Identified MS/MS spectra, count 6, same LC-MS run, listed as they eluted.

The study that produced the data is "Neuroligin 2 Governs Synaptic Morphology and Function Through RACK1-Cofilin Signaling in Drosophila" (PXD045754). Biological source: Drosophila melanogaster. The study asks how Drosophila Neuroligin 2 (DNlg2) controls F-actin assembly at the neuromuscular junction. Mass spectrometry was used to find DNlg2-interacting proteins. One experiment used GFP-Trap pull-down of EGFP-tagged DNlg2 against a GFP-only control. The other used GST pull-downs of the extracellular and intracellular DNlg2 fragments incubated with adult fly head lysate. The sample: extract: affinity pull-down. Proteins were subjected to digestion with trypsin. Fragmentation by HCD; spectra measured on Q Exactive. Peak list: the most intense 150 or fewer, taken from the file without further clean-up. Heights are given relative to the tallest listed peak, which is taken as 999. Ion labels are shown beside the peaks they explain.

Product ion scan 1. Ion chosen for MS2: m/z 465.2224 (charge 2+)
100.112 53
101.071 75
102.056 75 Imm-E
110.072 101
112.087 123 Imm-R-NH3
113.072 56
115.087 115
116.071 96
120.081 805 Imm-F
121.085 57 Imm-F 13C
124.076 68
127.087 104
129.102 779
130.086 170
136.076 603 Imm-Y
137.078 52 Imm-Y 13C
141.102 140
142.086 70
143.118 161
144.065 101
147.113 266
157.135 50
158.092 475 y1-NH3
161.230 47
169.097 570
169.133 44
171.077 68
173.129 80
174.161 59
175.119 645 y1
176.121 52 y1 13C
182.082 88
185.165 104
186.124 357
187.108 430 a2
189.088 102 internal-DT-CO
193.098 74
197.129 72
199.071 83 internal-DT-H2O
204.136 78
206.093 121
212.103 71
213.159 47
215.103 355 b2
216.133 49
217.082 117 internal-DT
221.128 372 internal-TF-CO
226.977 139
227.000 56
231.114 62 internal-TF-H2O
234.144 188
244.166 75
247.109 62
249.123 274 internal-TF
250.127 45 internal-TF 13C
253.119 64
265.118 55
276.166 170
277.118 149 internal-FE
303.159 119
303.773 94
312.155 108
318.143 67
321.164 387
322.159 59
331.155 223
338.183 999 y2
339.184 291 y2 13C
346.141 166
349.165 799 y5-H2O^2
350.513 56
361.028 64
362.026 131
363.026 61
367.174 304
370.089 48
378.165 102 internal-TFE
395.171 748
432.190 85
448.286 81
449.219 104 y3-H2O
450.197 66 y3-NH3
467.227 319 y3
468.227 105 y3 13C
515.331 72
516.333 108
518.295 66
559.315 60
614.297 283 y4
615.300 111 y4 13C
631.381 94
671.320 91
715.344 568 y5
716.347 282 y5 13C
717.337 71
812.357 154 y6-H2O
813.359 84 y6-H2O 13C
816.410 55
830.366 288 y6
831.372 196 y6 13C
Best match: VDTFEYR (prob. 0.99)
Bonds covered: 6 of 6 | Protein's organism: Drosophila melanogaster | Residues whose order the peaks leave open: none

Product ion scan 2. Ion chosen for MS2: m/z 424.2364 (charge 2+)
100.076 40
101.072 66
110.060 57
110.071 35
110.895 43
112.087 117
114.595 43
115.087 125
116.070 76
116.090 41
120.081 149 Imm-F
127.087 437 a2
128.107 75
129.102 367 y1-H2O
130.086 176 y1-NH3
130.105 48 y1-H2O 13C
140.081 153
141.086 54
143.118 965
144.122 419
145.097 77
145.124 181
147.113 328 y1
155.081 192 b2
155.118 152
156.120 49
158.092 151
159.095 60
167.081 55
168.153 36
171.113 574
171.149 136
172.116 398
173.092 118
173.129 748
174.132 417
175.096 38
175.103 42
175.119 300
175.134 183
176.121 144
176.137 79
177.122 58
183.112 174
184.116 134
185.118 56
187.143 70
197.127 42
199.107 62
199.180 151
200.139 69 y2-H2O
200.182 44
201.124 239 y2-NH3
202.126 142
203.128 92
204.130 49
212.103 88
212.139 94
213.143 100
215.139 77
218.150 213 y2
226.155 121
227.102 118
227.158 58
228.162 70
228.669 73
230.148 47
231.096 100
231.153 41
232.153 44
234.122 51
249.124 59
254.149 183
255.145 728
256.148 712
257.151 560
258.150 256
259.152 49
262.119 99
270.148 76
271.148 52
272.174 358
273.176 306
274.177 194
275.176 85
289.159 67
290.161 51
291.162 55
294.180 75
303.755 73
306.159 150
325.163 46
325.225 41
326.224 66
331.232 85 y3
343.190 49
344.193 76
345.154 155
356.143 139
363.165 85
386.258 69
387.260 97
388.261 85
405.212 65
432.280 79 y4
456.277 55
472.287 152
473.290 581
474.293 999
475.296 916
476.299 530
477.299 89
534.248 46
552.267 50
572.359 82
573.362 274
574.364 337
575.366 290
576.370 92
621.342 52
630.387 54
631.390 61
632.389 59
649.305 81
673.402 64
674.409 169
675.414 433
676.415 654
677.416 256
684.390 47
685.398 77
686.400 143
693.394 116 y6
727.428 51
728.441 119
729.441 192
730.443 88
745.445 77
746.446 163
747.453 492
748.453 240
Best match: GPNFTIAK (prob. 0.90)
Bonds covered: 5 of 7 | Residues whose order the peaks leave open: G1-P2, N3-F4

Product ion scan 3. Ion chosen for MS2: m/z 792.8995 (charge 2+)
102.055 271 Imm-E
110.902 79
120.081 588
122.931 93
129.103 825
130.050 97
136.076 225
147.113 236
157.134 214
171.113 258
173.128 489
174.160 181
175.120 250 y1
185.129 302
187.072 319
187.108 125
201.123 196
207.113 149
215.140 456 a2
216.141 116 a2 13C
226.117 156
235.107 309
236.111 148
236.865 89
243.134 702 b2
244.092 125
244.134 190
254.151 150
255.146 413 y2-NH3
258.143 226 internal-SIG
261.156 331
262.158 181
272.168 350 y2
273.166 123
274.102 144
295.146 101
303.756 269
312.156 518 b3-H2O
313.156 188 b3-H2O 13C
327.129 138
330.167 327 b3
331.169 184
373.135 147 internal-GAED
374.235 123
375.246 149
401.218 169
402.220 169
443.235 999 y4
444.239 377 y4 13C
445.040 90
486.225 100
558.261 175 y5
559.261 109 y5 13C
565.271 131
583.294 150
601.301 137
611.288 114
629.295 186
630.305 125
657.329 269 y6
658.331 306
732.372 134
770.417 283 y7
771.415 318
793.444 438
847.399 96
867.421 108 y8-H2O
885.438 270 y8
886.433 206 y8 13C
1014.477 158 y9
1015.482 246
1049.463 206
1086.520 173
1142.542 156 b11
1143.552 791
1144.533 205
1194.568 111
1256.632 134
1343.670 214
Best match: LESIGAEDIVDGNPR (prob. 0.99)
Bonds covered: 10 of 14 | Protein's organism: Drosophila melanogaster | Residues whose order the peaks leave open: L1-E2, I4-A6, G12-N13

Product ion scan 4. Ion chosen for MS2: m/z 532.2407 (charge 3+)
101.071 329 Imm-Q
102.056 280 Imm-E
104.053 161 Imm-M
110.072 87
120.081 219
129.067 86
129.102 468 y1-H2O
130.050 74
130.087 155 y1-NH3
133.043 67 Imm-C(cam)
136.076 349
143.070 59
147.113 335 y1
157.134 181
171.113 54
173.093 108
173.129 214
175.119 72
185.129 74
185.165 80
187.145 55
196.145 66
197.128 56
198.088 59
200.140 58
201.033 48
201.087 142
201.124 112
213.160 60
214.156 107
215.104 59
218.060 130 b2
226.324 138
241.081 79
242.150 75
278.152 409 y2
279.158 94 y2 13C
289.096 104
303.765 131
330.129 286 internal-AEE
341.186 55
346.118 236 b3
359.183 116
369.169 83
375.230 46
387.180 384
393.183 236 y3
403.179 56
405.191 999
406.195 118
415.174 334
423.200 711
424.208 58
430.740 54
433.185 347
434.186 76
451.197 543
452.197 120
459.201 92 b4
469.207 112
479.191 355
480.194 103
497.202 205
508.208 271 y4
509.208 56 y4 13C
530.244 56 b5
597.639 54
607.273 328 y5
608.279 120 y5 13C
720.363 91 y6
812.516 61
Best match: GC[Carbamidomethyl]QIAEESLVDDMK (prob. 0.99)
Bonds covered: 10 of 13 | Protein's organism: Drosophila melanogaster | Residues whose order the peaks leave open: G1-C2, E6-S8

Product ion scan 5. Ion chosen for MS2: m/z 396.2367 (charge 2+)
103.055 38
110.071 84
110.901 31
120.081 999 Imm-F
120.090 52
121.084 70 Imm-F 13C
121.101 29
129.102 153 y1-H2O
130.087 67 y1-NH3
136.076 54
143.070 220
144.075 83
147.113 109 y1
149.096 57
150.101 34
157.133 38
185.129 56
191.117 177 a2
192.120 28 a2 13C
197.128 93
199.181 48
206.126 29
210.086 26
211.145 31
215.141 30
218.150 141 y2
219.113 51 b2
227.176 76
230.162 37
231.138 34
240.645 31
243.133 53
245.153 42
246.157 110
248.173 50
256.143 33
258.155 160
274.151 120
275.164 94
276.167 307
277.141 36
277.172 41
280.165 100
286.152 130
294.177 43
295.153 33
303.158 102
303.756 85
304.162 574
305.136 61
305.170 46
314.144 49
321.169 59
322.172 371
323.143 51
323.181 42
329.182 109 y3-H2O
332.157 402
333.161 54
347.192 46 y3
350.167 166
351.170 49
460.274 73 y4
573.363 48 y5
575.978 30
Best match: FALLEAK (prob. 0.98)
Bonds covered: 5 of 6 | Protein's organism: Drosophila melanogaster | Residues whose order the peaks leave open: F1-A2

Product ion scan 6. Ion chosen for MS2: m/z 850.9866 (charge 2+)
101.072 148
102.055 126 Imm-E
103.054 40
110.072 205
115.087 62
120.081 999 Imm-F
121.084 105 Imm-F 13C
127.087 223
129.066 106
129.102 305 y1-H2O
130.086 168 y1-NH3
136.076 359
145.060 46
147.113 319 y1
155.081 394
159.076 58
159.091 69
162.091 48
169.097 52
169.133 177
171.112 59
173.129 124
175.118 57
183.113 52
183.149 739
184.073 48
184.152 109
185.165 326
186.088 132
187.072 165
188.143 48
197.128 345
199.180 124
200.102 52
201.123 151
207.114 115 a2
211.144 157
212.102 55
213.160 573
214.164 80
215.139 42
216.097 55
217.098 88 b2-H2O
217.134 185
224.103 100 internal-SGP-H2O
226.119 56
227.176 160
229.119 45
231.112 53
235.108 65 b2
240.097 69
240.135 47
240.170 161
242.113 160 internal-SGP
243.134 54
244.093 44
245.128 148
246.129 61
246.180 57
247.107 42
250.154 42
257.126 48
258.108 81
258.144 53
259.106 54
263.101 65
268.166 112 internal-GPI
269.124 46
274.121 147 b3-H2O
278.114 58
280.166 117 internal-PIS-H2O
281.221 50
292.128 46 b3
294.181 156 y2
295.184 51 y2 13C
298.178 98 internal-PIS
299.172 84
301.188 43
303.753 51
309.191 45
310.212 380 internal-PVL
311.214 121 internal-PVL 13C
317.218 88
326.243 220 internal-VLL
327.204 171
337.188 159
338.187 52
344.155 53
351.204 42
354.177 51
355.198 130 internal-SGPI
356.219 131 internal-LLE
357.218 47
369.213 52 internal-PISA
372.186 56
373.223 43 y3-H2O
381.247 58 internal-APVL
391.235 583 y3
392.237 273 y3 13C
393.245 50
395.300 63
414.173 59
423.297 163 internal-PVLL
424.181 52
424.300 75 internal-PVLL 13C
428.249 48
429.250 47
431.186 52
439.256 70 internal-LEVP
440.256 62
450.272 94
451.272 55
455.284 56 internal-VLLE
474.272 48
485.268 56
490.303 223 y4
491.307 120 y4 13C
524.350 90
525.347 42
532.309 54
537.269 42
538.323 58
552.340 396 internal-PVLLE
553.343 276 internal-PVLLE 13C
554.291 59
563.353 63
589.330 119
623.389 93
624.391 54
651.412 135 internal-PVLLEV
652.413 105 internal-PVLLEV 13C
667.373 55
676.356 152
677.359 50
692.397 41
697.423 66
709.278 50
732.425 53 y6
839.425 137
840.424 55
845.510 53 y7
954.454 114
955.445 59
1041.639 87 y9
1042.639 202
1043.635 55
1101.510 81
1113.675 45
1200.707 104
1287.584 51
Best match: FSGPISAPVLLEVPFK (prob. 0.99)
Bonds covered: 9 of 15 | Residues whose order the peaks leave open: F1-S2, P4-A7, P8-V9, L11-E12